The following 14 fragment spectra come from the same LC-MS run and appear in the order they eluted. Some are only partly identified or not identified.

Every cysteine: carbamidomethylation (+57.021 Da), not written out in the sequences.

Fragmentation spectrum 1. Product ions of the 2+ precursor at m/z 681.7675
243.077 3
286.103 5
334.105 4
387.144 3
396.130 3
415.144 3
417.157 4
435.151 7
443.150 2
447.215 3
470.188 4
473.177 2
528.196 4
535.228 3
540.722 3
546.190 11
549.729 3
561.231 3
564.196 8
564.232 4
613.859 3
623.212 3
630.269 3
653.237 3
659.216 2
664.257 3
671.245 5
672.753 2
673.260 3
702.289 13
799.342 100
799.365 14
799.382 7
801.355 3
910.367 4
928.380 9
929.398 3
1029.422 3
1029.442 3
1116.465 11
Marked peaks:
y5	702.289
y6	799.342
y7	928.380
y8	1029.422
y9	1116.465
b3	334.105
b4	435.151
b5	564.196
y7-H2O	910.367
y9-H2O++	549.729
b5-H2O	546.190
parent-H2O++	672.753
parent-NH3++	673.260
int(PPY[Phospho]SQ)	653.237
Interpretation: MDSTEPPY[Phospho]SQK 98%
Precursor mass error: -0.4 ppm; Bonds covered: 5 of 10; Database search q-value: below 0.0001; Observed mass: 1361.520 Da; Order taken from the database: M1-D2, P7-K11

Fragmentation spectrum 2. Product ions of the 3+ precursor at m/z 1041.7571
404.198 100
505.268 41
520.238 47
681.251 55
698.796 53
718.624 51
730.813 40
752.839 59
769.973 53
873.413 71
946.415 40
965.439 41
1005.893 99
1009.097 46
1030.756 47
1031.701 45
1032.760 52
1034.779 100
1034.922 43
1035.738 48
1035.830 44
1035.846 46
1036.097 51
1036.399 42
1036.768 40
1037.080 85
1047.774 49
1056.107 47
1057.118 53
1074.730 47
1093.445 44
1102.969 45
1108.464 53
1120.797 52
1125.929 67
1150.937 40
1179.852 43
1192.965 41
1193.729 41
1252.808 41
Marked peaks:
y3	404.198
y12++	681.251
b16++	730.813
parent-H3PO4+++	1009.097
parent-H2O+++	1035.738
Interpretation: HSSNSSSGPVSSSSATQSSSSDVDS[Phospho]DATPCK 10%; or HSSNSSSGPVSSSSATQSS[Phospho]SSDVDSDATPCK 5%; or HSSNSSSGPVSSSSATQSSSS[Phospho]DVDSDATPCK 5%; or HSSNSSSGPVSSSSATQSSS[Phospho]SDVDSDATPCK 5%; or another sequence or form 75%
The doubt is over which residue is modified.
Observed mass: 3122.249 Da

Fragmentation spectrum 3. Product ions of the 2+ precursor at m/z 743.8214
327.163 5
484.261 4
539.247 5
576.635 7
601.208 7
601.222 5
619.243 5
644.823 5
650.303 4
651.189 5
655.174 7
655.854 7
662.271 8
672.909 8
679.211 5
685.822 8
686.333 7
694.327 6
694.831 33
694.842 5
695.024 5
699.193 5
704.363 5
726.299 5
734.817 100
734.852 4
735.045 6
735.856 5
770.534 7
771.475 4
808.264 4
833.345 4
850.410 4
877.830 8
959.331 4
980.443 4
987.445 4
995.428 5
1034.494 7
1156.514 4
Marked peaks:
y7	850.410
y9	1034.494
b5-H3PO4	539.247
b10-NH3	1156.514
parent-H3PO4++	694.831
parent-H2O++	734.817
Interpretation: ERS[Phospho]PSPPTIQS[Phospho]K 30%; or ERSPS[Phospho]PPTIQS[Phospho]K 10%; or ERS[Phospho]PSPPT[Phospho]IQSK 10%; or ERS[Phospho]PS[Phospho]PPTIQSK 5%; or another sequence or form 45%
The doubt is over which residue is modified.
Observed mass: 1485.628 Da

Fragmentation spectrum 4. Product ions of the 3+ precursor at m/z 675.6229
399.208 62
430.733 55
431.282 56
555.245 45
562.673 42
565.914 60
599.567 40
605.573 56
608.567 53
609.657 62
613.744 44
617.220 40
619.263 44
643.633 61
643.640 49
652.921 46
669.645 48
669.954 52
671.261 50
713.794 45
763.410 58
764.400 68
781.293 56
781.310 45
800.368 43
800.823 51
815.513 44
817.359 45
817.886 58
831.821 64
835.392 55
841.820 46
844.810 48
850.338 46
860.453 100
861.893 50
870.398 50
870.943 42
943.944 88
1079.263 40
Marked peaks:
y9++	613.744
y10++	671.261
y12++	781.293
parent-NH3+++	669.954
Interpretation: VLNHGYDDDNHDY[Phospho]IVR 60%; or another sequence or form 40%
Observed mass: 2023.847 Da

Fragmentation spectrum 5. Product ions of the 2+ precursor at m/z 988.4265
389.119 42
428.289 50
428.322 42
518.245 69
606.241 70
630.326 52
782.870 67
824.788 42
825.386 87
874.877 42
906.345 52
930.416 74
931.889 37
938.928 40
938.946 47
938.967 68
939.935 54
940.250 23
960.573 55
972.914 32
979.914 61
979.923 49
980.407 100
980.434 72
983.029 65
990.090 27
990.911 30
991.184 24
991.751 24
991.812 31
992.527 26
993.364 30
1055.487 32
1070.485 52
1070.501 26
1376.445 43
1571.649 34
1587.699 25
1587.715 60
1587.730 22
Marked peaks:
y4	428.289
y8	1070.501
y13	1587.715
b3	389.119
b8	906.345
parent-NH3++	979.914
parent-NH3++ M+1	980.407
Interpretation: NNCPFSADENY[Phospho]RPLAK 60%; or another sequence or form 40%
Observed mass: 1974.838 Da

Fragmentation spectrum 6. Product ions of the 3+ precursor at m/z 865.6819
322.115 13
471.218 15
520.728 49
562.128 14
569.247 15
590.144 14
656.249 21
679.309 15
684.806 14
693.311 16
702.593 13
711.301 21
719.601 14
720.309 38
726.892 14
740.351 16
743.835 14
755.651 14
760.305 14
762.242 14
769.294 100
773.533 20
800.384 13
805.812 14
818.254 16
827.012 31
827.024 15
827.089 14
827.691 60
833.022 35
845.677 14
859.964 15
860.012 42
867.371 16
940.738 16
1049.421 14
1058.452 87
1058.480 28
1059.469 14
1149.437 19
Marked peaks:
y11++	656.249
y13++	769.294
y19++	1049.421
b11	1058.452
b14++	693.311
b15++	743.835
y13-H3PO4++	720.309
b11-H2O++	520.728
b12-H2O++	569.247
parent-H3PO4+++	833.022
parent-NH3+++	860.012
Interpretation: HTGMASIDSSAPETTSDS[Phospho]S[Phospho]PTLSR 20%; or HTGMASIDSSAPETTSDSS[Phospho]PTLS[Phospho]R 10%; or HTGMASIDSSAPETTS[Phospho]DSS[Phospho]PTLSR 5%; or HTGMASIDSSAPETTSDSS[Phospho]PT[Phospho]LSR 5%; or another sequence or form 60%
The doubt is over which residue is modified.
Observed mass: 2594.024 Da

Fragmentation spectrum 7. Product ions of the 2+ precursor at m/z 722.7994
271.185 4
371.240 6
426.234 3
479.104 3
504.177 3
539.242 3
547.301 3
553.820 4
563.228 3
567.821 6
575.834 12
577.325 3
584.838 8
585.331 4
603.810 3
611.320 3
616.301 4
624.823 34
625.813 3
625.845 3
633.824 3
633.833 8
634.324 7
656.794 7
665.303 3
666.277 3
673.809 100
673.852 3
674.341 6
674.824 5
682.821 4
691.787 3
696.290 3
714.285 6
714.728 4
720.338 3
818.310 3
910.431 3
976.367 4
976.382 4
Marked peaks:
y3	371.240
y12-H3PO4++	616.301
b10-H3PO4	976.382
parent-H3PO4++	673.809
parent-NH3++	714.285
Interpretation: DMGSRDSASS[Phospho]VPR 25%; or DMGSRDS[Phospho]ASSVPR 15%; or DMGS[Phospho]RDSASSVPR 10%; or DMGSRDSAS[Phospho]SVPR 10%; or another sequence or form 40%
The doubt is over which residue is modified.
Observed mass: 1443.584 Da

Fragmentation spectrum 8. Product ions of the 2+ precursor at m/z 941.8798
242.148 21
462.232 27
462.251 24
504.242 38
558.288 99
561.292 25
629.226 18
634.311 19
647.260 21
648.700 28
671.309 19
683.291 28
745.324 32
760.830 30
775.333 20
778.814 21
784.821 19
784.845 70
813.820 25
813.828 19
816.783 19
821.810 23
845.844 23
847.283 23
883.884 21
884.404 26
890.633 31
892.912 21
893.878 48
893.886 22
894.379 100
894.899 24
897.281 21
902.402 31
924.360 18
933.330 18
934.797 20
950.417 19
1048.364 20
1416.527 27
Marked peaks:
y5	558.288
y8	950.417
b2	242.148
b4	504.242
b7	933.330
b8	1048.364
Interpretation: IQFDEGY[Phospho]DNYPGQEK 90%
Precursor mass error: -0.4 ppm; Bonds covered: 5 of 14; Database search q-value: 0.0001; Observed mass: 1881.745 Da; Order taken from the database: I1-Q2, F3-D4, E5-Y7, N9-Y10, P11-K15

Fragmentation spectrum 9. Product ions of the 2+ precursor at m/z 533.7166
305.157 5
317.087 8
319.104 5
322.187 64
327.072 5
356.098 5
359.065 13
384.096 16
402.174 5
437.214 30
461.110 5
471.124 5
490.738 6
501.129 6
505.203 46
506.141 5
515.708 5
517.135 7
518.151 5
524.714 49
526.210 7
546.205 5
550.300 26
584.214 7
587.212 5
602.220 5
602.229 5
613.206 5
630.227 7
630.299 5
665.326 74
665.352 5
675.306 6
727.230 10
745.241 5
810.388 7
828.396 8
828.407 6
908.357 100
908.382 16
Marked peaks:
y2	322.187
y3	437.214
y4	550.300
y5	665.326
y6	908.357
y7++	505.203
b4	517.135
b5	630.227
b6	745.241
y2-NH3	305.157
b3-H2O	384.096
b6-H2O	727.230
a5	602.220
parent-H2O++	524.714
int(Y[Phospho]D)	359.065
Interpretation: GTY[Phospho]DLDFR 99%
Precursor mass error: +1.7 ppm; Bonds covered: 6 of 7; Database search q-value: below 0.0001; Observed mass: 1065.419 Da; Order taken from the database: F7-R8

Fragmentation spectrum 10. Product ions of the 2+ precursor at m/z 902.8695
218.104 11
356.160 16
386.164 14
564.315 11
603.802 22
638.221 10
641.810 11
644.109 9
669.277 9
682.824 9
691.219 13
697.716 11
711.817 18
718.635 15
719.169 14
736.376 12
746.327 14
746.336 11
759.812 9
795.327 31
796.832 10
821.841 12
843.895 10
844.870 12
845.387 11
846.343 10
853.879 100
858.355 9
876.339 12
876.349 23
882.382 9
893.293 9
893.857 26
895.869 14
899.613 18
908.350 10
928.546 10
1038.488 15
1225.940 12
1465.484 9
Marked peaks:
y4	564.315
y8	1038.488
y12++	759.812
y13++	795.327
b6	638.221
y13-H3PO4++	746.336
b4-H3PO4	356.160
b7-H3PO4	669.277
parent-H3PO4++	853.879
parent-H2O++	893.857
Interpretation: SQAS[Phospho]PSEDEETFELR 85%; or another sequence or form 15%
Precursor mass error: +2.5 ppm; Bonds covered: 5 of 14; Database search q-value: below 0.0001; Observed mass: 1803.724 Da; Order taken from the database: S1-Q2, S4-S6, D8-T11, F12-R15

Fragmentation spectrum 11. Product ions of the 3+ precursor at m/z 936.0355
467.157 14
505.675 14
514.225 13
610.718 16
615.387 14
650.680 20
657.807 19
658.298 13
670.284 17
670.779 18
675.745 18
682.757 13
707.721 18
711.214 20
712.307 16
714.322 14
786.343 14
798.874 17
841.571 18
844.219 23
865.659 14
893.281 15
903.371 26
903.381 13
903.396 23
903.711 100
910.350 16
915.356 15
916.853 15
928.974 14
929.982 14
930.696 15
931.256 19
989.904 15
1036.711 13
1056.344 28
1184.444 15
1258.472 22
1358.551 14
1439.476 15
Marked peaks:
y9++	610.718
b12	1358.551
b15++	915.356
b20++	1258.472
b12-H2O++	670.779
parent-H3PO4+++	903.381
Interpretation: GRAEGEWEDQEALDY[Phospho]FS[Phospho]DKESGK 30%; or GRAEGEWEDQEALDY[Phospho]FSDKES[Phospho]GK 25%; or another sequence or form 45%
The doubt is over which residue is modified.
Observed mass: 2805.085 Da

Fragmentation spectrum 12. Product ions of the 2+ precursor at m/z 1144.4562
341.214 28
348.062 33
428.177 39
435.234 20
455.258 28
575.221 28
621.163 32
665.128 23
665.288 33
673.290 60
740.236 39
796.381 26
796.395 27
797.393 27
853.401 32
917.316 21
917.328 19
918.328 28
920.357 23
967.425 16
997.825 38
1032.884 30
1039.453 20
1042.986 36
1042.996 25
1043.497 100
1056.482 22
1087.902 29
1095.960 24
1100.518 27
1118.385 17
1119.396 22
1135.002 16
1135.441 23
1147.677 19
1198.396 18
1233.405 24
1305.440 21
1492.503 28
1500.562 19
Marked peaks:
y5	673.290
y8	1118.385
y9	1233.405
y12	1492.503
y15++	917.316
y18++	1087.902
b3	341.214
b4	455.258
b7	796.381
b8	853.401
b13	1500.562
b9-NH3	967.425
parent-H2O++	1135.441
y8 M+1	1119.396
Interpretation: LNINPEDGMADY[Phospho]SDPSY[Phospho]VK 70%; or LNINPEDGMADYS[Phospho]DPSY[Phospho]VK 10%; or LNINPEDGMADY[Phospho]SDPS[Phospho]YVK 5%
The doubt is over which residue is modified.
Observed mass: 2286.898 Da

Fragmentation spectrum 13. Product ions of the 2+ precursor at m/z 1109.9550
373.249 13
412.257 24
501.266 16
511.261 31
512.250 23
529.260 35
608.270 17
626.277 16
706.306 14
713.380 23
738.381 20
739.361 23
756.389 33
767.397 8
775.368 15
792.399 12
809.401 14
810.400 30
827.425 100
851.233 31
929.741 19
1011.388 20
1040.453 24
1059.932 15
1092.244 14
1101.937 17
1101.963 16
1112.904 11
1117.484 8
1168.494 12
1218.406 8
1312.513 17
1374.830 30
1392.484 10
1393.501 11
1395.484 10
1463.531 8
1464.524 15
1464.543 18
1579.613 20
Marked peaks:
y5	706.306
y10	1392.484
y11	1463.531
b5	529.260
b7	756.389
b8	827.425
b6-NH3	626.277
b7-H2O	738.381
b7-NH3	739.361
b8-NH3	810.400
a5	501.266
int(LNLA)	412.257
Interpretation: EANTLNLAPY[Phospho]DACWNACR 60%; or another sequence or form 40%
Observed mass: 2217.895 Da

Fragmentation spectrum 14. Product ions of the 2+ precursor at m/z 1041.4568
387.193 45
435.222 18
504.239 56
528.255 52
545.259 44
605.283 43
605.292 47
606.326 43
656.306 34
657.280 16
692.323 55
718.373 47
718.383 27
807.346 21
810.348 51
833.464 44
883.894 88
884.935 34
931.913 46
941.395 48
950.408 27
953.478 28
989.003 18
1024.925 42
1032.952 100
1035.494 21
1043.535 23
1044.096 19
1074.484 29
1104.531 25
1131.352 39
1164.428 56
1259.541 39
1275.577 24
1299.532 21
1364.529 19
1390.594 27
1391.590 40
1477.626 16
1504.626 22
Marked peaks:
y5	504.239
y6	605.292
y7	718.373
y9	1074.484
y11	1275.577
y12	1390.594
y14++	810.348
y15++	883.894
y16++	941.395
b6	692.323
b7	807.346
b11	1364.529
b12	1477.626
parent-NH3++	1032.952
y12 M+1	1391.590
Interpretation: TVDFTQDSNY[Phospho]LLTGGQDK 98%
Precursor mass error: +0.0 ppm; Bonds covered: 9 of 17; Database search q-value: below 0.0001; Observed mass: 2080.899 Da; Order taken from the database: T1-V2, T5-Q6, S8-N9, Y10-L11, G14-K18

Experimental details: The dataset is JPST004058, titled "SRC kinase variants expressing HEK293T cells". This one is from Homo sapiens. The sample: strain: HEK293T; material: cell lysate; extract: TiO2 phosphopeptide enrichment. Protease for the digest: trypsin.